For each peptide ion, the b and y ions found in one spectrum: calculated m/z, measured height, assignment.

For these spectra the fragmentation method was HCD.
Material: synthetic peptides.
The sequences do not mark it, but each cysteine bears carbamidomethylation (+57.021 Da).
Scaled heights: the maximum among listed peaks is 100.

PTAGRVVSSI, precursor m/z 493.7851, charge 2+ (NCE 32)
132.102 / 10 <y1>
199.108 / 15 <b2>
219.134 / 14 <y2>
270.145 / 2 <b3>
291.672 / 2 <b6++>
306.166 / 2 <y3>
341.206 / 7 <b7++>
384.722 / 5 <b8++>
428.238 / 4 <b9++>
483.267 / 2 <b5>
582.336 / 4 <b6>
681.404 / 12 <b7>
717.425 / 16 <y7>
768.436 / 9 <b8>
788.462 / 78 <y8>
855.468 / 10 <b9>
889.510 / 100 <y9>

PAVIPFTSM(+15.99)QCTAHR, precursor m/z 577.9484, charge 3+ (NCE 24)
169.097 / 17 <b2>
175.119 / 4 <y1>
268.166 / 29 <b3>
312.178 / 2 <y2>
381.250 / 14 <b4>
383.215 / 2 <y3>
460.197 / 2 <y7++>
484.263 / 2 <y4>
503.713 / 3 <y8++>
554.237 / 4 <y9++>
625.371 / 1 <b6>
627.771 / 2 <y10++>
644.293 / 15 <y5>
676.298 / 100 <y11++>
732.840 / 20 <y12++>
772.352 / 4 <y6>
782.374 / 15 <y13++>
817.893 / 8 <y14++>
919.387 / 1 <y7>
1006.419 / 2 <y8>
1107.467 / 2 <y9>
1351.588 / 2 <y11>

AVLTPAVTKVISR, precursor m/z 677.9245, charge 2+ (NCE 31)
171.113 / 25 <b2>
175.119 / 5 <y1>
262.151 / 2 <y2>
284.197 / 23 <b3>
375.235 / 2 <y3>
385.245 / 19 <b4>
401.761 / 2 <y7++>
437.279 / 3 <y8++>
474.303 / 4 <y4>
485.806 / 66 <y9++>
536.330 / 27 <y10++>
592.872 / 13 <y11++>
602.398 / 3 <y5>
642.406 / 3 <y12++>
703.446 / 13 <y6>
802.515 / 6 <y7>
873.552 / 5 <y8>
970.604 / 100 <y9>
1071.652 / 18 <y10>
1184.736 / 9 <y11>

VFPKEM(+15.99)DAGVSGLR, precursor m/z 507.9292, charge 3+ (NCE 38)
175.119 / 44 <y1>
216.632 / 2 <y4++>
247.144 / 29 <b2>
288.203 / 6 <y2>
345.224 / 21 <y3>
432.257 / 93 <y4>
531.325 / 19 <y5>
588.346 / 100 <y6>
589.795 / 38 <y11++>
638.322 / 70 <y12++>
659.383 / 86 <y7>
711.856 / 2 <y13++>
774.410 / 43 <y8>
863.397 / 1 <b7>
921.446 / 16 <y9>
991.455 / 1 <b9>
1050.488 / 31 <y10>
1178.583 / 4 <y11>

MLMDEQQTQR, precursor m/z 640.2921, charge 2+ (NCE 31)
175.119 / 11 <y1>
245.132 / 63 <b2>
303.178 / 7 <y2>
376.172 / 4 <b3>
395.196 / 2 <y6++>
404.225 / 18 <y3>
491.199 / 4 <b4>
518.230 / 10 <y8++>
532.284 / 19 <y4>
574.772 / 5 <y9++>
620.242 / 2 <b5>
660.342 / 25 <y5>
748.300 / 1 <b6>
789.385 / 29 <y6>
904.412 / 70 <y7>
1035.452 / 100 <y8>
1148.536 / 13 <y9>

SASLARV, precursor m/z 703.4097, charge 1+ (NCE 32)
159.076 / 14 <b2>
246.108 / 72 <b3>
274.187 / 19 <y2>
345.224 / 11 <y3>
359.193 / 46 <b4>
430.230 / 33 <b5>
458.309 / 8 <y4>
545.341 / 4 <y5>
586.331 / 100 <b6>
616.378 / 5 <y6>

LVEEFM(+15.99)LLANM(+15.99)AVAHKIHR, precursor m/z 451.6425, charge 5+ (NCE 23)
175.119 / 10 <y1>
213.160 / 26 <b2>
277.182 / 2 <y4++>
312.178 / 7 <y2>
342.202 / 6 <b3>
345.712 / 15 <y5++>
360.203 / 2 <y9+++>
381.230 / 41 <y6++>
398.217 / 14 <y10+++>
421.896 / 43 <y11+++>
425.262 / 12 <y3>
430.764 / 52 <y7++>
459.591 / 50 <y12+++>
466.283 / 62 <y8++>
471.245 / 22 <b4>
497.286 / 26 <y13+++>
539.801 / 27 <y9++>
546.297 / 9 <y14+++>
553.357 / 13 <y4>
596.822 / 48 <y10++>
618.313 / 28 <b5>
632.341 / 100 <y11++>
688.883 / 24 <y12++>
690.416 / 5 <y5>
745.425 / 5 <y13++>
761.453 / 6 <y6>
765.349 / 22 <b6>
878.433 / 12 <b7>
931.558 / 2 <y8>
1062.554 / 1 <b9>

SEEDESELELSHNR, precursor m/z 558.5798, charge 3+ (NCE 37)
175.119 / 13 <y1>
213.614 / 3 <y3++>
217.082 / 100 <b2>
257.130 / 4 <y4++>
289.162 / 19 <y2>
313.672 / 6 <y5++>
346.124 / 9 <b3>
378.193 / 4 <y6++>
426.221 / 28 <y3>
434.735 / 12 <y7++>
461.151 / 8 <b4>
499.257 / 3 <y8++>
513.253 / 76 <y4>
542.773 / 12 <y9++>
590.194 / 4 <b5>
607.294 / 4 <y10++>
626.337 / 65 <y5>
664.807 / 5 <y11++>
729.329 / 4 <y12++>
755.379 / 62 <y6>
868.464 / 39 <y7>
997.506 / 14 <y8>
1084.538 / 16 <y9>
1213.581 / 3 <y10>
1328.608 / 1 <y11>

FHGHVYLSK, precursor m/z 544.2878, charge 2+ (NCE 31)
147.113 / 25 <y1>
234.145 / 51 <y2>
285.135 / 94 <b2>
342.156 / 13 <b3>
347.229 / 13 <y3>
371.177 / 10 <b6++>
402.224 / 5 <y7++>
427.719 / 7 <b7++>
470.754 / 98 <y8++>
479.215 / 9 <b4>
510.292 / 25 <y4>
578.283 / 24 <b5>
609.361 / 9 <y5>
741.347 / 22 <b6>
746.420 / 13 <y6>
803.441 / 100 <y7>
854.431 / 15 <b7>
940.500 / 6 <y8>
941.463 / 9 <b8>

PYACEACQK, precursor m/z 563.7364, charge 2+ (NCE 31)
147.113 / 6 <y1>
261.123 / 43 <b2>
275.171 / 5 <y2>
332.160 / 17 <b3>
398.160 / 3 <y6++>
435.202 / 12 <y3>
492.191 / 4 <b4>
506.239 / 14 <y4>
515.210 / 4 <y8++>
621.234 / 5 <b5>
635.282 / 13 <y5>
692.271 / 6 <b6>
795.312 / 37 <y6>
852.302 / 3 <b7>
866.349 / 100 <y7>
980.360 / 2 <b8>
1029.413 / 51 <y8>

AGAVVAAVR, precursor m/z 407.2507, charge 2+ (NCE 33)
129.066 / 17 <b2>
175.119 / 30 <y1>
200.103 / 35 <b3>
258.169 / 2 <y5++>
274.187 / 3 <y2>
299.171 / 10 <b4>
345.224 / 14 <y3>
398.240 / 2 <b5>
416.262 / 58 <y4>
515.330 / 100 <y5>
614.398 / 27 <y6>
685.436 / 8 <y7>
742.457 / 10 <y8>

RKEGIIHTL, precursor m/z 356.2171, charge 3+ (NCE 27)
132.102 / 33 <y1>
143.105 / 3 <b2++>
207.627 / 11 <b3++>
233.150 / 30 <y2>
236.137 / 5 <b4++>
285.203 / 19 <b2>
292.679 / 6 <b5++>
298.692 / 2 <y5++>
349.221 / 6 <b6++>
370.208 / 16 <y3>
414.246 / 8 <b3>
417.751 / 100 <b7++>
468.275 / 22 <b8++>
471.267 / 13 <b4>
483.293 / 14 <y4>
584.352 / 19 <b5>
653.398 / 8 <y6>
697.436 / 30 <b6>